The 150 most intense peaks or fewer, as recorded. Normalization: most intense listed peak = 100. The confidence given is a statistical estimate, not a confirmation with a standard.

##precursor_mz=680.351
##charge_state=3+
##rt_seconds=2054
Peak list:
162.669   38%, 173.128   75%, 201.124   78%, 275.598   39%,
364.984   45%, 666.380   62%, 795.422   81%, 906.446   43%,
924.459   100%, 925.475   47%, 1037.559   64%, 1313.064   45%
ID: TVMVIGSGDAAIEEGTFLTK
Confidence in the match: strong
Modifications: none
Monoisotopic mass: 2038.0293 Da
Intensity explained: 70%
Bond coverage: 5 of 19
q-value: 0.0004
Residues whose order the peaks leave open: T1-V2, M3-A11, G15-K20
Matched peaks:
173.13,a2
201.12,b2
666.38,y6
795.42,y7
906.45,y8-H2O
924.46,y8
1037.56,y9

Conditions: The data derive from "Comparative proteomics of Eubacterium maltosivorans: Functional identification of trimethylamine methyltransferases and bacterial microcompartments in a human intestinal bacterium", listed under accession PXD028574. Sampled organism(s): Eubacterium maltosivorans. Cell pellets were sonicated, reduced (DTT), denatured (urea), alkylated (acrylamide), cleaned up by PAC on speedbeads, trypsin-digested overnight; peptides analysed by nanoLC-MS/MS on an Orbitrap Exploris 480. Conditions of this sample: material: cells; medium: basal medium with 2.5 g/L peptone and 2.5 g/L yeast extract; treatment: betaine; dose: 20 mM; time: late exponential phase. Protein digestion was performed with trypsin. Mass spectrometer: Orbitrap Exploris 480. Fragmentation method: HCD.